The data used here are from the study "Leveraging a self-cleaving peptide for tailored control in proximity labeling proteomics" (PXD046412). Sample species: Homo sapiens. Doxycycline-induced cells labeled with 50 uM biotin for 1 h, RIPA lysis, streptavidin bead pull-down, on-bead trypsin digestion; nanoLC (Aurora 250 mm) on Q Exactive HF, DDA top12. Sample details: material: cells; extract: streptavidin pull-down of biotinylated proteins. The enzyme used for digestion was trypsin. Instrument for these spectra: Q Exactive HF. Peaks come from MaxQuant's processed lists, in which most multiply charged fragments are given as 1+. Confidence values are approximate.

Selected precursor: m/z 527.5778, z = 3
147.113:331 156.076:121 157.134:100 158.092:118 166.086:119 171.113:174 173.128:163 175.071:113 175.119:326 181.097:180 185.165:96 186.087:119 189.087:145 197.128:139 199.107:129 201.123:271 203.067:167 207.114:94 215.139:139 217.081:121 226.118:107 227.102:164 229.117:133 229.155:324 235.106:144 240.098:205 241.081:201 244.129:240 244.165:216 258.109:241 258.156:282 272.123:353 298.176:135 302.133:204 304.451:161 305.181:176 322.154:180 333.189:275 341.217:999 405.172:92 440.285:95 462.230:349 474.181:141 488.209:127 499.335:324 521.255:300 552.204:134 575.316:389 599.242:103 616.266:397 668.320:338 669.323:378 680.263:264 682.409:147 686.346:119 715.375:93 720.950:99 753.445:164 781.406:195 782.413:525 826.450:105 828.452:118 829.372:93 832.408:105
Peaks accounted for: y(5)+ at 575.316; y(4)+ at 462.230; y(1)+ at 175.119; y(3)+ at 333.189; a(2)+ at 189.087; b(4)+ at 474.181; b(2)+ at 217.081; y(6)-NH3+ at 686.346; y(1)-NH3+ at 158.092; y(7)+ at 832.408
Assignment: SEQEFQEQLESAR
Reliability: near certain
Monoisotopic mass: 1579.7114 Da; Intensity explained: 16%; Cleavages seen: 7 of 12; Species: Homo sapiens; Neutral mass: 1579.712 Da